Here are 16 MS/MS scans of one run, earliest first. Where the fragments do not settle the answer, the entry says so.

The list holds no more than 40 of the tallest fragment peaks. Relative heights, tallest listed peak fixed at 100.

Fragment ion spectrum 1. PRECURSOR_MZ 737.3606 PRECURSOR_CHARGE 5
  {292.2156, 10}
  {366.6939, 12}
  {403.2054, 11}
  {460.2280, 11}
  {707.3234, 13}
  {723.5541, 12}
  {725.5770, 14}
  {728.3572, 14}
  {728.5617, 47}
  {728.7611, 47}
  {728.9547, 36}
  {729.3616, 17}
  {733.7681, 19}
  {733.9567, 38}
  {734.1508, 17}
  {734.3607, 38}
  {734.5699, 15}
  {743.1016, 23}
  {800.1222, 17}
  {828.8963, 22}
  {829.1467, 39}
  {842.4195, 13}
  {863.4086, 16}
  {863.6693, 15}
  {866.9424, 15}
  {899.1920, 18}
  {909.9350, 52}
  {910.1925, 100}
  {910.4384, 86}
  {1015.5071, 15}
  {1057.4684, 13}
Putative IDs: no reliable match

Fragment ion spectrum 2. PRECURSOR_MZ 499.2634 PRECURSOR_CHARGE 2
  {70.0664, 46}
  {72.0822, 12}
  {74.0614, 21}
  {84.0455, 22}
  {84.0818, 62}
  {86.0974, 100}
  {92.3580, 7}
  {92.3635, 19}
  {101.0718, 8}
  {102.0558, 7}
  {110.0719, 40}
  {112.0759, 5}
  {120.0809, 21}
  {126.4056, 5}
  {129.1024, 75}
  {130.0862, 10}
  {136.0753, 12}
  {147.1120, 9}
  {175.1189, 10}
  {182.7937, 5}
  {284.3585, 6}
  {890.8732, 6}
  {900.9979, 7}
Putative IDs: not identified

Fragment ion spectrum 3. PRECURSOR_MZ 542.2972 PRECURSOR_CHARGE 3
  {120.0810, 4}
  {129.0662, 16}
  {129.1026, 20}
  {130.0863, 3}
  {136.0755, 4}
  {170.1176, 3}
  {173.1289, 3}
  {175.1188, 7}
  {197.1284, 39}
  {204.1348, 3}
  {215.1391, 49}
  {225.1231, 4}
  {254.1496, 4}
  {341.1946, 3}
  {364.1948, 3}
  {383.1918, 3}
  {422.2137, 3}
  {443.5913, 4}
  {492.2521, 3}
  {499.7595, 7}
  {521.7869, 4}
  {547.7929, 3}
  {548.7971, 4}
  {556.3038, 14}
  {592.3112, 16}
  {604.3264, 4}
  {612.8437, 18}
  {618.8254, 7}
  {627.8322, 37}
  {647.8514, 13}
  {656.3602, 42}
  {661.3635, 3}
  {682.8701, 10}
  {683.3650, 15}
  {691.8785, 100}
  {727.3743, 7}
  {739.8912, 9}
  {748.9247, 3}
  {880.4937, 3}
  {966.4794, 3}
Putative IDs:
1. EIASLIRDTERHGK | 0.99
Error: +0.3 ppm
Interpreted peaks:
* 691.88 = y12++
* 215.14 = a2+
* 656.36 = y11++
* 129.10 = y1-H2O+
* 612.84 = y10++
* 683.37 = y12-NH3++
* 556.30 = y9++
* 647.85 = y11-NH3++
* 682.87 = y12-H2O++
* 739.89 = b13++
* 499.76 = y8++
* 727.37 = y6+
* 225.12 = b2-H2O+
* 604.33 = y10-NH3++
* 130.09 = y1-NH3+
* 364.19 = y6++
* 383.19 = b4-H2O+
* 341.19 = y3+
* 547.79 = y9-NH3++
* 204.13 = y2+
* 880.49 = b8-H2O+

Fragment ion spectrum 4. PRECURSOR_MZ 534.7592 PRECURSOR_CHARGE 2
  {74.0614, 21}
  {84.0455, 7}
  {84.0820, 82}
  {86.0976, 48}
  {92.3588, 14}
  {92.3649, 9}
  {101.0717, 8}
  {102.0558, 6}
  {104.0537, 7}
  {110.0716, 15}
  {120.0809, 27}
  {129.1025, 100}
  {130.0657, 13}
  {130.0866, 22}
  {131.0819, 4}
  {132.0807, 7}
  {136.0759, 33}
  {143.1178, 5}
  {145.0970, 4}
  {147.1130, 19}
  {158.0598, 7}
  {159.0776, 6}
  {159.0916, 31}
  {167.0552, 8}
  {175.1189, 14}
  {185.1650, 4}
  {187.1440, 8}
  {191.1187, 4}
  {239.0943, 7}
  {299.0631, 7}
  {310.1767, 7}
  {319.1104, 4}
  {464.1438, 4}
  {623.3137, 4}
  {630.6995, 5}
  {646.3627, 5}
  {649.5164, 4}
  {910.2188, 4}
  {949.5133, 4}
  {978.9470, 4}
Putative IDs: unknown

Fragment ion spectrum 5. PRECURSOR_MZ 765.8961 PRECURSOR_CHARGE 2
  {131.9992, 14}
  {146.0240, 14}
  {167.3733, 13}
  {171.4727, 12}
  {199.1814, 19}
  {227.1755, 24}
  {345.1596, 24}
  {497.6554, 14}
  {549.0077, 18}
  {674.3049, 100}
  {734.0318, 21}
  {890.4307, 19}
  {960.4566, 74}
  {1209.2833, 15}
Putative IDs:
1. LLAC(+57.02)IASKPGQC(+57.02)GR | 0.60
2. another sequence or form | 0.40
Interpreted peaks:
* 674.30 = y6+
* 960.46 = y9+
* 227.18 = b2+
* 345.16 = internal LAC(+57.02)
* 199.18 = a2+

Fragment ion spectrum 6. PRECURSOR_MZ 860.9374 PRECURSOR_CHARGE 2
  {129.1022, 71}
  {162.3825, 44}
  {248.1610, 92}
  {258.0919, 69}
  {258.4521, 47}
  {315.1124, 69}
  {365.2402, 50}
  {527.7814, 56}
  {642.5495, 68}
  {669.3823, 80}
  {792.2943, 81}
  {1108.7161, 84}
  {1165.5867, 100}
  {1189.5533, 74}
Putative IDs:
1. KGPC(+57.02)IIYNQDQGVTK | 0.90
Error: -0.7 ppm
Interpreted peaks:
* 1165.59 = y10+
* 248.16 = y2+
* 669.38 = b6+
* 1189.55 = b10+
* 129.10 = y1-H2O+
* 315.11 = internal GPC(+57.02)

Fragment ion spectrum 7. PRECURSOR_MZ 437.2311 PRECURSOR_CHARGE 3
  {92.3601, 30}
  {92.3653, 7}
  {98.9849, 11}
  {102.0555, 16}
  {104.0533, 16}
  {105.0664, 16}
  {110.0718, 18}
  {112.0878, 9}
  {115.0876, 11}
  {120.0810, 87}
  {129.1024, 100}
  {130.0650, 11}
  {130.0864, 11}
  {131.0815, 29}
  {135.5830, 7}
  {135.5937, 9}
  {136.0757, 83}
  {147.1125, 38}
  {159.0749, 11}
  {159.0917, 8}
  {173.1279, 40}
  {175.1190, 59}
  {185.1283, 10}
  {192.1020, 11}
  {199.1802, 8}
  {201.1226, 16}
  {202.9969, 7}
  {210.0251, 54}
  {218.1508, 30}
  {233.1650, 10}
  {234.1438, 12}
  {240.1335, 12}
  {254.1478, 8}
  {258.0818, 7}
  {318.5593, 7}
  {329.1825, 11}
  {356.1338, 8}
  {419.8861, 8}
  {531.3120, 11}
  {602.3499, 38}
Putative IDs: none found

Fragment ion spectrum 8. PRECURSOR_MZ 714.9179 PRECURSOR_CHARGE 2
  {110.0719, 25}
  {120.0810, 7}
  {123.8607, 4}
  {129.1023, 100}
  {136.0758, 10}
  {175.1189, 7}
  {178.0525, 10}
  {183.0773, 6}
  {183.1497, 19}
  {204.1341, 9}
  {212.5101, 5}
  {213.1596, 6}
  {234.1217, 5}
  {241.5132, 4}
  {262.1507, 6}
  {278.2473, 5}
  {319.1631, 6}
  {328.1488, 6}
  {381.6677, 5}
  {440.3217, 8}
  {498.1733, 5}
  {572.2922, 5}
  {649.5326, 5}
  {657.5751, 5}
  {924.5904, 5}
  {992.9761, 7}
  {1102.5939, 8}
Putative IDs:
1. KVVIVTEELVDGK | 0.45
2. KVVIVTEEIVDGK | 0.45
Interpreted peaks, taking the likeliest candidate:
* 129.10 = y1-H2O+
* 204.13 = y2+
* 1102.59 = y10+
* 440.32 = b4+
* 319.16 = y3+

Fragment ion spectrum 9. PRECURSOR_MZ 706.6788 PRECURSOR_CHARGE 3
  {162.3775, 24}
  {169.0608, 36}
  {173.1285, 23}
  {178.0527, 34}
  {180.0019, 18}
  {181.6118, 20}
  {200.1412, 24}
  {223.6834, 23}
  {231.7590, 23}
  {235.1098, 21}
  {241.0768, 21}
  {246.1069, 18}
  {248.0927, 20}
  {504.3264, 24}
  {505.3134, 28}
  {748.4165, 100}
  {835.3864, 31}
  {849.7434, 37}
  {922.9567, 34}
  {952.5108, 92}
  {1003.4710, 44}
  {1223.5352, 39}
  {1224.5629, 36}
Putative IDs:
1. (+42.01)-SGSSFNRGPAYGFSAEVKSK | 0.90
Error: -1.5 ppm
Interpreted peaks:
* 748.42 = y7+
* 952.51 = y9+
* 1003.47 = b10+
* 1223.54 = b12+
* 169.06 = b2-H2O+
* 922.96 = y17++
* 246.11 = a3+

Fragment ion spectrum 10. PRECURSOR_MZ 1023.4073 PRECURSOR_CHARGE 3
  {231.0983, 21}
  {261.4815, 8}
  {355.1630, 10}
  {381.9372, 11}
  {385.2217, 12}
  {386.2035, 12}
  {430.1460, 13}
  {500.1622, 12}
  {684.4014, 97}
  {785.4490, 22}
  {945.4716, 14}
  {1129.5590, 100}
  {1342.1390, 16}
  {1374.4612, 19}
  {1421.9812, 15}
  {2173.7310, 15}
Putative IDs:
1. TEDGDLFC(+57.02)HDDC(+57.02)QGEC(+57.02)PSC(+57.02)TPALQQK | 0.60
2. another sequence or form | 0.40
Interpreted peaks:
* 1129.56 = y10+
* 684.40 = y6+
* 785.45 = y7+
* 231.10 = b2+
* 945.47 = y8+
* 500.16 = b5-H2O+
* 386.20 = y3-NH3+

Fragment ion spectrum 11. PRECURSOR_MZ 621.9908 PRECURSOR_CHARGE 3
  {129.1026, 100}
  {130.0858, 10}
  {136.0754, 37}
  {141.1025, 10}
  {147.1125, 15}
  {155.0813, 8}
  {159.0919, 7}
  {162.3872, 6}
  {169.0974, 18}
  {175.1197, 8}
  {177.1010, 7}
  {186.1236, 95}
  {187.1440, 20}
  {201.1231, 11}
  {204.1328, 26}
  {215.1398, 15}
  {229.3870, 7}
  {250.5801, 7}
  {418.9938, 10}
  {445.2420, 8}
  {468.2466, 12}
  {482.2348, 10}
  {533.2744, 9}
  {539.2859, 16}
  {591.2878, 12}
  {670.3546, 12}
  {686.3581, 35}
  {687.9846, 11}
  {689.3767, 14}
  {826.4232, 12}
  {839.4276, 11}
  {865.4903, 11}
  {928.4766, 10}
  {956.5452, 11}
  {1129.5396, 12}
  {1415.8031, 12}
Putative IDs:
1. NVTKDHIQEIFATYGK | 0.90
Error: -1.1 ppm
Interpreted peaks:
* 129.10 = y1-H2O+
* 186.12 = a2+
* 136.08 = Y immonium
* 686.36 = y6+
* 204.13 = y2+
* 539.29 = y5+
* 147.11 = y1+
* 468.25 = y4+
* 201.12 = internal VT
* 928.48 = y8+
* 130.09 = y1-NH3+
* 482.23 = internal TKDH
* 533.27 = b9++

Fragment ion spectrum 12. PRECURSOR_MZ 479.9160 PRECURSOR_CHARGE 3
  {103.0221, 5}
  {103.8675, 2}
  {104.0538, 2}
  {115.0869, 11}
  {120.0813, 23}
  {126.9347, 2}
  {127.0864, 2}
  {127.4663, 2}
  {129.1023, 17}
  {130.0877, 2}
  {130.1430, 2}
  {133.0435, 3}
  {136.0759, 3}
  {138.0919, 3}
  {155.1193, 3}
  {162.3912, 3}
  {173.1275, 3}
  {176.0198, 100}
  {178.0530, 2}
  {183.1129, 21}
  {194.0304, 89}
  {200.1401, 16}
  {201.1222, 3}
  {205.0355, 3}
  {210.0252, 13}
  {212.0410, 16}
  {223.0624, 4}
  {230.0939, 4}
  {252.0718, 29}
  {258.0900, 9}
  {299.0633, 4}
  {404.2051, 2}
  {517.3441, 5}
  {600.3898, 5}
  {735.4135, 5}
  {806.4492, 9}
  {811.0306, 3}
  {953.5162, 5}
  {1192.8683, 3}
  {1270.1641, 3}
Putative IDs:
1. QVPC(+57.02)FASMLTRK | 0.85
2. another sequence or form | 0.15
Error: -0.5 ppm
Interpreted peaks:
* 120.08 = F immonium
* 129.10 = y1-H2O+
* 200.14 = a2+
* 806.45 = y7+
* 517.34 = y4+
* 953.52 = y8+
* 735.41 = y6+
* 133.04 = C(cam) immonium
* 404.21 = y10+++
* 104.05 = M immonium
* 130.09 = y1-NH3+

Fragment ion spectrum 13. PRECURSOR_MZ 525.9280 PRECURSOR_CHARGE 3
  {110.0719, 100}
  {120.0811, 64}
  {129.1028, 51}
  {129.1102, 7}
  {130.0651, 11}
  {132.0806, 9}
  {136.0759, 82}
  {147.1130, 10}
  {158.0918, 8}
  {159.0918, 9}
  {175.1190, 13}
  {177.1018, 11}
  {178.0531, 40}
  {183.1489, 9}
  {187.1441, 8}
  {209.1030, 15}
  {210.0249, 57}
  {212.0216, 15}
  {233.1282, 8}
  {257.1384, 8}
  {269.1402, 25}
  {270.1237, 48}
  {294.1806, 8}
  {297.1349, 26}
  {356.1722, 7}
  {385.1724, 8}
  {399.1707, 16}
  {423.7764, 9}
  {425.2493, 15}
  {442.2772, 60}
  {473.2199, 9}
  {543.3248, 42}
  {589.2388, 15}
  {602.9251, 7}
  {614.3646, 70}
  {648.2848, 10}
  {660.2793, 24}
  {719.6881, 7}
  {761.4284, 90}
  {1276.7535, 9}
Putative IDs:
1. QWYEAHFATPLGR | 0.90
Error: -0.5 ppm
Interpreted peaks:
* 110.07 = H immonium
* 761.43 = y7+
* 136.08 = Y immonium
* 614.36 = y6+
* 120.08 = F immonium
* 442.28 = y4+
* 543.32 = y5+
* 297.13 = b2-H2O+
* 660.28 = b5-H2O+
* 399.17 = b6-H2O++
* 209.10 = internal AH
* 425.25 = y4-NH3+
* 589.24 = b4-H2O+
* 175.12 = y1+
* 159.09 = W immonium
* 158.09 = y1-NH3+
* 356.17 = internal AHF

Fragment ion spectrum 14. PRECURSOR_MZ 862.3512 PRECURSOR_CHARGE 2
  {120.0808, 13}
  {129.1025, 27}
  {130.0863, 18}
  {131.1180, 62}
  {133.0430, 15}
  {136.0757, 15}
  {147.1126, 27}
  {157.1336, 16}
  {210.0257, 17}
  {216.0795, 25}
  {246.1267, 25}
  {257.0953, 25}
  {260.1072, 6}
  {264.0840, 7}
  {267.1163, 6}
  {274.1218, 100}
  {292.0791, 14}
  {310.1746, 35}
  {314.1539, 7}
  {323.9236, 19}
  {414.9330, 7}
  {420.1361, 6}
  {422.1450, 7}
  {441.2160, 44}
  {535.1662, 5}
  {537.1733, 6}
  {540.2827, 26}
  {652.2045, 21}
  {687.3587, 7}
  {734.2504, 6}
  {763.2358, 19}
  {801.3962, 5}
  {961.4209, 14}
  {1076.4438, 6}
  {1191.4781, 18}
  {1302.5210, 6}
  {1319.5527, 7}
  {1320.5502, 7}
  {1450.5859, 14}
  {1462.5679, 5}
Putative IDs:
1. LC(+57.02)MQDDC(+57.02)NFVMYK | 0.99
Error: +0.3 ppm
Interpreted peaks:
* 274.12 = b2+
* 441.22 = y3+
* 310.17 = y2+
* 129.10 = y1-H2O+
* 147.11 = y1+
* 540.28 = y4+
* 246.13 = a2+
* 130.09 = y1-NH3+
* 1191.48 = y9+
* 136.08 = Y immonium
* 133.04 = C(cam) immonium
* 292.08 = internal C(+57.02)M
* 961.42 = y7+
* 1450.59 = y11+
* 120.08 = F immonium
* 1320.55 = y10+ iso1
* 687.36 = y5+
* 1319.55 = y10+
* 264.08 = internal C(+57.02)M-CO
* 1302.52 = y10-NH3+
* 537.17 = internal DC(+57.02)NF
* 260.11 = internal MQ
* 1076.44 = y8+
* 420.14 = internal C(+57.02)MQ
* 535.17 = internal C(+57.02)MQD
* 801.40 = y6+

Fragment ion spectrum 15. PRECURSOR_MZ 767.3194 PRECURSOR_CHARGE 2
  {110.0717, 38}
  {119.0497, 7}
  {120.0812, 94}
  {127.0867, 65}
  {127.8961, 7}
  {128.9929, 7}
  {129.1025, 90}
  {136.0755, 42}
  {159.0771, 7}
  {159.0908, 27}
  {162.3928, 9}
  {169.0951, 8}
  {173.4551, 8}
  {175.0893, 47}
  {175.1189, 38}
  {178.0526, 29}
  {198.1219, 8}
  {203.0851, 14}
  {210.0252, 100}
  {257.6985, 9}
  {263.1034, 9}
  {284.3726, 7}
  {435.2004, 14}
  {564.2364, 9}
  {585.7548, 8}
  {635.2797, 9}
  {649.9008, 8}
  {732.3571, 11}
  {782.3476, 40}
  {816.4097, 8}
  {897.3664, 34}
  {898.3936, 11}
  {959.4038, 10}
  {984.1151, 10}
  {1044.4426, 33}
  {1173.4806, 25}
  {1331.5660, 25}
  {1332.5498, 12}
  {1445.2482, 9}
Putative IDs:
1. AMGTEFDFAEMER | 0.99
Error: -2.2 ppm
Interpreted peaks:
* 120.08 = F immonium
* 175.09 = a2+
* 782.35 = y6+
* 175.12 = y1+
* 897.37 = y7+
* 1044.44 = y8+
* 1173.48 = y9+
* 1331.57 = y11+
* 203.09 = b2+
* 435.20 = y3+
* 635.28 = y5+
* 263.10 = internal FD
* 564.24 = y4+
* 159.08 = internal GT

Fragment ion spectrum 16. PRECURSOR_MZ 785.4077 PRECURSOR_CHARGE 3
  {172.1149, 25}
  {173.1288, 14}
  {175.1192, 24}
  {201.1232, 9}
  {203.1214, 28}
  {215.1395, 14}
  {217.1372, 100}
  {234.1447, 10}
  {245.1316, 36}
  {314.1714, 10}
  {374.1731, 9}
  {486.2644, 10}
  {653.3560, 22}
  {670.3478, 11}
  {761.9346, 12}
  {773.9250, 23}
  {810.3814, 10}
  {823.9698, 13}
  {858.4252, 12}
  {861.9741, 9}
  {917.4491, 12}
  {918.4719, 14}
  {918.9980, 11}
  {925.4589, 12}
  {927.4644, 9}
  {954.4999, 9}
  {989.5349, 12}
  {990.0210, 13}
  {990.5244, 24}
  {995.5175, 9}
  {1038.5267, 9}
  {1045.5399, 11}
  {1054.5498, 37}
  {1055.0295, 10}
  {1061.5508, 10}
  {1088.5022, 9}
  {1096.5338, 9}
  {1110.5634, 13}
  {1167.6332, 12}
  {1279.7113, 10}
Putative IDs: unidentified

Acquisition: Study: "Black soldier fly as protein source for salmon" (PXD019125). Sample species: Salmo salar. Skin mucus soluble protein (20 µg in PBS, pH 8 with ammonium bicarbonate) digested with trypsin overnight; nanoLC (Ultimate 3000) coupled to Q Exactive LC-MS/MS; MaxQuant label-free (MaxLFQ) quantification against salmon proteome. Sample details: material: skin mucus; time: 7 weeks of feeding. The peptides come from proteins digested with trypsin. Setup: Q Exactive, HCD.